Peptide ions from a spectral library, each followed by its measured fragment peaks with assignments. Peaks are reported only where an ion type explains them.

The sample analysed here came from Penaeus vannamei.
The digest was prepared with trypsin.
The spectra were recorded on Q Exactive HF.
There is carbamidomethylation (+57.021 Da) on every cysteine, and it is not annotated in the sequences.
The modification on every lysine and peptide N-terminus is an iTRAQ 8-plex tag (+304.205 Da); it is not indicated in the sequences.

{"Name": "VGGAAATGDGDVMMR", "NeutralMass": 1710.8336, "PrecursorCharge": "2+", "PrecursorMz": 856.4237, "mass": [112.0869, 158.0931, 175.1192, 289.1327, 376.2799, 437.1999, 461.2960, 536.2679, 589.3533, 660.3959, 708.3162, 731.4323, 880.3654, 1176.5862, 1308.5554], "intensity": [14, 19, 100, 16, 18, 18, 29, 80, 34, 22, 90, 18, 13, 14, 70], "label": ["Imm-R-NH3", "y1-NH3", "y1", "y2-NH3", "a1", "y3", "b2", "y4", "b4", "b5", "y6", "b6", "y8", "b11", "y14"]}
Estimated confidence: 99%